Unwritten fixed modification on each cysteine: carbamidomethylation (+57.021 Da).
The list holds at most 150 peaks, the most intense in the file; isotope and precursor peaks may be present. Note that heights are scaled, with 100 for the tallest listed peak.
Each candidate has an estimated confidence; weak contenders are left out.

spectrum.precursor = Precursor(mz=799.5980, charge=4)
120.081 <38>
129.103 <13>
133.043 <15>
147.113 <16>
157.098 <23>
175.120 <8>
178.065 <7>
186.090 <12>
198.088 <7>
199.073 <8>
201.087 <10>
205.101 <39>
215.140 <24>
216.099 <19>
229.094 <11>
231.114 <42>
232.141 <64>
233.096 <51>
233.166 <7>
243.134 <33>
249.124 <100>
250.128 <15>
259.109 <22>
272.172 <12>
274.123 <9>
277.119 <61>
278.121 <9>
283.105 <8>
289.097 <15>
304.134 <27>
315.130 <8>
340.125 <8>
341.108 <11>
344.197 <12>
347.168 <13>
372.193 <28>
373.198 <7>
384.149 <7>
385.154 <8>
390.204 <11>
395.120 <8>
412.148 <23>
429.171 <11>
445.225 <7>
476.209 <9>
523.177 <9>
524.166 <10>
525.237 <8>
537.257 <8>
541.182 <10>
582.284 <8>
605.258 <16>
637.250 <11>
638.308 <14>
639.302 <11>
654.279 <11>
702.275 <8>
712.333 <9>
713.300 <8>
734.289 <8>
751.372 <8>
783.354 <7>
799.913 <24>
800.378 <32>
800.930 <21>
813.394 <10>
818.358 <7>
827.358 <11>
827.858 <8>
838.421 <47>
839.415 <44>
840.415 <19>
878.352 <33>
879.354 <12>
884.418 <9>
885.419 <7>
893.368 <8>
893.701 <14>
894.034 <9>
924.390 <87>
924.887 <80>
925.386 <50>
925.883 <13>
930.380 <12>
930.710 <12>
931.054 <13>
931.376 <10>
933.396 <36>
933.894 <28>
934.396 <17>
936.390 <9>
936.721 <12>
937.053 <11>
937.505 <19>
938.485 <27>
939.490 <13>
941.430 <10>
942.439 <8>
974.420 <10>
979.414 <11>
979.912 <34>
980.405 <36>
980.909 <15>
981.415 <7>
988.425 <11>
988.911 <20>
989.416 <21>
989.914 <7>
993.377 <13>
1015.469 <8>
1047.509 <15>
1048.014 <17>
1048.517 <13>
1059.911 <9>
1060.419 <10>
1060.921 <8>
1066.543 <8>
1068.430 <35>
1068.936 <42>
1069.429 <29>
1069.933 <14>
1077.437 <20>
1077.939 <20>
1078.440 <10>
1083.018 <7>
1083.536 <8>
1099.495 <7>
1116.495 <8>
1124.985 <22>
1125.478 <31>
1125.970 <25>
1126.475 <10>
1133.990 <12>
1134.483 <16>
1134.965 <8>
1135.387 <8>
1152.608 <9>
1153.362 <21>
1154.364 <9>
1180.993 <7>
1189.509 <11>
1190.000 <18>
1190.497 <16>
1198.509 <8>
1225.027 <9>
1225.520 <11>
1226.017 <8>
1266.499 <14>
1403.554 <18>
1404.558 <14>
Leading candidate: EFLENNAELCQPDHIHICDGSEEEN[-17.0265]GR, 35% / anything else, 65%
Observed mass: 3194.363 Da
Peak identities: 175.120 [y1 +R], 232.141 [y2 +G], 1135.387 [y10], 924.390 [y16++], 988.425 [y17++ +Q], 1068.430 [y18++ +C], 1124.985 [y19++ +L], 1189.509 [y20++ +E], 1225.027 [y21++ +A], 1403.554 [y24++ +ENN], 277.119 [b2 +EF], 390.204 [b3 +L], 818.358 [b7], 974.420 [b16++], 827.358 [b21+++], 979.414 [y17-H2O++], 979.912 [y17-NH3++], 1059.911 [y18-NH3++], 1180.993 [y20-NH3++], 259.109 [b2-H2O], 372.193 [b3-H2O], 930.380 [b8-NH3], 249.124 [a2], 315.130 [int. NAE], 429.171 [int. ENNA], 120.081 [imm. F], 133.043 [imm. C(cam)], 250.128 [a2 iso1], 278.121 [b2 iso1], 373.198 [b3-H2O iso1], 924.887 [y16++ iso1], 925.386 [y16++ iso2], 925.883 [y16++ iso3], 931.376 [b8-NH3 iso1], 1060.419 [y18-NH3++ iso1], 1060.921 [y18-NH3++ iso2], 1068.936 [y18++ iso1], 1069.429 [y18++ iso2], 1069.933 [y18++ iso3], 1125.478 [y19++ iso1], 1125.970 [y19++ iso2], 1126.475 [y19++ iso3], 1225.520 [y21++ iso1], 1226.017 [y21++ iso2]

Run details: Sampled organism(s): Homo sapiens. enzyme=trypsin. These are HCD spectra acquired on Q Exactive.